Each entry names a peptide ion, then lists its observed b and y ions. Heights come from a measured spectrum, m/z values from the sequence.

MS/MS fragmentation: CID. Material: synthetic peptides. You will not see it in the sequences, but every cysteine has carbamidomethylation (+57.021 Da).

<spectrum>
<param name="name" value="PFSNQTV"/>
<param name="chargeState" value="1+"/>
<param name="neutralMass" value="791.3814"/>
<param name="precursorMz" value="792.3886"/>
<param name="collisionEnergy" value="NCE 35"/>
<m_z>245.128 332.160 347.193 446.203 461.235 548.267 574.262 675.310 695.336</m_z>
<I>5 9 5 32 5 12 100 53 6</I>
<ion>"b2" "b3" "y3" "b4" "y4" "y5" "b5" "b6" "y6"</ion>
</spectrum>

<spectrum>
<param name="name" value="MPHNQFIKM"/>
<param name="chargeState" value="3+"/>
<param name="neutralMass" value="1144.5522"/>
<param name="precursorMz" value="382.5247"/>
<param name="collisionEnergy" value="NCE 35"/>
<m_z>150.058 269.657 278.153 304.634 366.159 391.237 459.237 498.758 507.763 538.306</m_z>
<I>1 1 3 3 8 3 2 7 100 4</I>
<ion>"y1" "y4²⁺" "y2" "b5²⁺" "b3" "y3" "y7²⁺" "b8²⁺" "y8²⁺" "y4"</ion>
</spectrum>

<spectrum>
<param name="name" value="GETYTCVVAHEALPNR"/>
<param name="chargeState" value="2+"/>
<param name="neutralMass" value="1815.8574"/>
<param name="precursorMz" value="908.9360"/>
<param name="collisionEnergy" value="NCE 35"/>
<m_z>288.119 386.215 451.182 499.299 552.230 553.309 570.336 624.272 633.325 659.790 683.848 699.378 712.261 764.859 765.380 811.329 815.904 836.437 880.425 981.435 1006.543 1105.611 1118.494 1247.536 1265.642 1318.573 1366.690 1431.657 1528.710 1529.753 1642.753</m_z>
<I>2 59 2 27 4 4 53 2 12 2 25 49 3 5 28 6 52 95 4 7 100 40 29 33 38 32 23 88 1 4 5</I>
<ion>"b3" "y3" "b4" "y4" "b5" "y10²⁺" "y5" "b11²⁺" "y11²⁺" "b12²⁺" "y12²⁺" "y6" "b6" "b14²⁺" "y13²⁺" "b7" "y14²⁺" "y7" "y15²⁺" "b9" "y9" "y10" "b10" "b11" "y11" "b12" "y12" "b13" "b14" "y13" "b15"</ion>
</spectrum>

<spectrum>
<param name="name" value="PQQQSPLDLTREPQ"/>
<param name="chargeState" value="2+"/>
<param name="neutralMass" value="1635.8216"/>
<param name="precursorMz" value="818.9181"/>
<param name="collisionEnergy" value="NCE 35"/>
<m_z>244.129 354.177 373.172 482.236 529.273 534.788 569.268 578.304 630.321 632.836 642.333 666.321 697.357 706.362 743.405 745.884 770.392 779.405 858.432 894.432 971.516 1007.516 1068.568 1108.563 1155.600 1264.664 1283.659 1393.707 1411.718 1490.760</m_z>
<I>11 16 2 13 25 3 18 2 36 8 6 3 52 6 69 38 5 9 23 39 6 10 100 9 57 15 14 59 21 2</I>
<ion>"y2" "b3" "y3" "b4" "y4" "y9²⁺" "b5" "y10²⁺" "y5" "b11²⁺" "y11²⁺" "b6" "b12²⁺" "y12²⁺" "y6" "b13²⁺" "y13²⁺" "b7" "y7" "b8" "y8" "b9" "y9" "b10" "y10" "b11" "y11" "b12" "y12" "b13"</ion>
</spectrum>

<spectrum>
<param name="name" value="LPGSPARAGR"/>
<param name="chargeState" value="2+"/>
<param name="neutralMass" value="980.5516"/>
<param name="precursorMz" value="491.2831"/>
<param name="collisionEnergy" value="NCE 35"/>
<m_z>175.119 211.144 232.140 268.166 303.178 314.188 340.198 355.198 357.704 375.716 386.215 404.227 434.741 452.250 459.279 523.287 530.316 627.369 679.389 714.401 771.422 807.447 868.475</m_z>
<I>13 4 1 10 6 11 9 8 13 2 48 3 100 8 8 6 3 19 5 12 11 21 2</I>
<ion>"y1" "b2" "y2" "b3" "y3" "y6²⁺" "b7²⁺" "b4" "y7²⁺" "b8²⁺" "y8²⁺" "b9²⁺" "y9²⁺" "b5" "y4" "b6" "y5" "y6" "b7" "y7" "y8" "b9" "y9"</ion>
</spectrum>

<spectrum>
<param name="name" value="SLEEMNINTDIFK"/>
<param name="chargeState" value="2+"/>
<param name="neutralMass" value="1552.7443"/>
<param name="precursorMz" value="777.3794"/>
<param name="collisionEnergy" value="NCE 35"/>
<m_z>294.181 330.166 407.265 459.209 482.759 522.292 548.279 590.249 612.800 623.340 677.321 704.292 737.383 817.376 850.467 931.419 964.510 1032.467 1095.550 1147.494 1224.593 1260.578 1353.635 1407.646</m_z>
<I>17 6 8 11 1 19 4 15 2 21 24 13 100 31 34 6 62 8 31 8 25 17 12 11</I>
<ion>"y2" "b3" "y3" "b4" "y8²⁺" "y4" "y9²⁺" "b5" "y10²⁺" "y5" "y11²⁺" "b6" "y6" "b7" "y7" "b8" "y8" "b9" "y9" "b10" "y10" "b11" "y11" "b12"</ion>
</spectrum>

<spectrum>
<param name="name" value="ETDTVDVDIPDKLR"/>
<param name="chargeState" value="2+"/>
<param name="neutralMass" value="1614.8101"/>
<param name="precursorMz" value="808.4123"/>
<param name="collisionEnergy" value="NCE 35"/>
<m_z>288.203 346.124 416.298 428.748 447.172 478.282 531.325 546.241 585.330 628.378 635.854 661.268 664.814 693.367 721.357 741.462 743.891 760.336 856.489 875.363 955.557 988.447 1070.584 1085.500 1169.652 1200.527 1270.700 1328.622 1441.706 1486.775</m_z>
<I>8 2 25 22 11 15 5 8 8 100 44 19 3 16 5 62 34 18 72 16 28 9 55 4 12 7 3 5 28 3</I>
<ion>"y2" "b3" "y3" "y7²⁺" "b4" "y8²⁺" "y4" "b5" "y10²⁺" "y5" "y11²⁺" "b6" "b12²⁺" "y12²⁺" "b13²⁺" "y6" "y13²⁺" "b7" "y7" "b8" "y8" "b9" "y9" "b10" "y10" "b11" "y11" "b12" "b13" "y13"</ion>
</spectrum>

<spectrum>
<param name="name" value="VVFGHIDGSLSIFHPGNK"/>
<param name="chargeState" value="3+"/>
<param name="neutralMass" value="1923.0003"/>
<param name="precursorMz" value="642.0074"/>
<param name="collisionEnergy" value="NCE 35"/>
<m_z>199.144 318.177 346.213 350.182 406.724 415.230 450.240 506.782 513.274 540.293 550.298 552.289 556.790 578.809 613.332 653.377 686.867 692.865 699.357 755.396 761.394 768.404 789.905 803.922 812.441 832.433 863.439 889.455 899.473 912.457 1025.542 1112.573 1156.611 1225.658 1271.638 1372.726</m_z>
<I>2 2 1 3 2 17 7 1 2 3 1 10 6 5 2 3 2 10 24 16 9 3 22 2 8 4 100 6 12 8 4 4 2 2 2 2</I>
<ion>"b2" "y3" "b3" "y6²⁺" "y7²⁺" "y4" "y8²⁺" "y9²⁺" "b10²⁺" "b5" "y10²⁺" "y5" "b11²⁺" "y11²⁺" "b12²⁺" "b6" "b13²⁺" "y13²⁺" "y6" "b14²⁺" "y14²⁺" "b7" "y15²⁺" "b15²⁺" "y7" "b16²⁺" "y16²⁺" "b17²⁺" "y8" "b9" "b10" "b11" "y11" "b12" "y12" "b13"</ion>
</spectrum>

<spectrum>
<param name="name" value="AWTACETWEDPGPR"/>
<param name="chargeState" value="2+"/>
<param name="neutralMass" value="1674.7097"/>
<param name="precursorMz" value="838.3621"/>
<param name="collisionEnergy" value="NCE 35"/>
<m_z>258.124 272.172 329.193 359.171 426.246 430.208 541.273 590.239 623.761 659.280 670.315 709.804 719.282 802.844 820.329 856.395 957.442 1006.409 1086.485 1135.451 1246.516 1250.478 1317.553 1404.552 1418.600</m_z>
<I>1 1 1 2 100 2 28 3 5 2 23 20 8 11 18 23 23 13 15 24 21 53 12 1 10</I>
<ion>"b2" "y2" "y3" "b3" "y4" "b4" "y5" "b5" "y10²⁺" "y11²⁺" "y6" "y12²⁺" "b6" "y13²⁺" "b7" "y7" "y8" "b8" "y9" "b9" "y10" "b10" "y11" "b12" "y12"</ion>
</spectrum>

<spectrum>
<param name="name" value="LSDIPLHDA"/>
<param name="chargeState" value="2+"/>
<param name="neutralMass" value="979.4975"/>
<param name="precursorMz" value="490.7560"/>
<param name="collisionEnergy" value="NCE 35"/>
<m_z>201.123 316.150 342.141 429.234 434.214 446.232 455.225 526.287 552.278 665.362 776.430 780.389 867.421</m_z>
<I>14 18 3 42 2 17 4 1 100 9 2 29 7</I>
<ion>"b2" "b3" "y3" "b4" "y8²⁺" "b8²⁺" "y4" "b5" "y5" "y6" "b7" "y7" "y8"</ion>
</spectrum>

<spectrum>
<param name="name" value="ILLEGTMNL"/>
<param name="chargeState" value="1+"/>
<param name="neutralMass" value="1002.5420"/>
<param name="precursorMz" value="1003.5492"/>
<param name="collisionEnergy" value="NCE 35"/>
<m_z>340.259 377.185 469.302 478.233 526.324 535.254 627.371 664.297 758.412 777.381 872.455 890.465</m_z>
<I>3 5 18 8 8 26 71 71 81 100 100 15</I>
<ion>"b3" "y3" "b4" "y4" "b5" "y5" "b6" "y6" "b7" "y7" "b8" "y8"</ion>
</spectrum>

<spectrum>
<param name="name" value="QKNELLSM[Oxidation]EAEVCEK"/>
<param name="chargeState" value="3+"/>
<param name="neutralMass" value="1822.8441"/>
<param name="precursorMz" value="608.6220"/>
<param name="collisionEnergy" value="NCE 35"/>
<m_z>218.597 268.131 276.155 307.169 332.652 363.711 368.171 371.204 407.227 432.692 436.186 480.745 500.246 506.210 535.254 545.266 549.726 580.784 613.330 645.306 662.810 664.297 694.840 726.414 727.331 735.334 774.855 784.353 813.446 839.377 848.400 864.377 960.482 1011.412 1098.444 1160.562 1211.528</m_z>
<I>1 1 7 1 3 13 3 3 4 2 43 14 4 48 50 40 100 58 4 36 8 76 23 27 14 74 9 10 15 26 5 49 5 14 13 2 2</I>
<ion>"y3²⁺" "y4²⁺" "y2" "b5²⁺" "y5²⁺" "b6²⁺" "y6²⁺" "b3" "b7²⁺" "y7²⁺" "y3" "b8²⁺" "b4" "y8²⁺" "y4" "b9²⁺" "y9²⁺" "b10²⁺" "b5" "b11²⁺" "y11²⁺" "y5" "b12²⁺" "b6" "y12²⁺" "y6" "b13²⁺" "y13²⁺" "b7" "b14²⁺" "y14²⁺" "y7" "b8" "y8" "y9" "b10" "y10"</ion>
</spectrum>

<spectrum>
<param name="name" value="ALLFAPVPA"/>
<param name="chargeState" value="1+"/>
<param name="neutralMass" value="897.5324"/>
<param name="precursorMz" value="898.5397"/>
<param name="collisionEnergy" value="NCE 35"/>
<m_z>383.229 445.281 454.266 516.318 601.334 613.371 712.439 714.419 809.492 827.503</m_z>
<I>16 2 5 18 5 4 100 7 3 2</I>
<ion>"y4" "b4" "y5" "b5" "y6" "b6" "b7" "y7" "b8" "y8"</ion>
</spectrum>

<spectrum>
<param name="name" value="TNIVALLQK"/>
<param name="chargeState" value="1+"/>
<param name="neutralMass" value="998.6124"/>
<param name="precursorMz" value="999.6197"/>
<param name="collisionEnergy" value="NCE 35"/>
<m_z>329.182 388.255 428.250 499.287 501.340 572.377 612.372 671.445 725.456 784.529 853.514 898.572</m_z>
<I>7 22 8 22 36 61 100 26 100 10 26 7</I>
<ion>"b3" "y3" "b4" "b5" "y4" "y5" "b6" "y6" "b7" "y7" "b8" "y8"</ion>
</spectrum>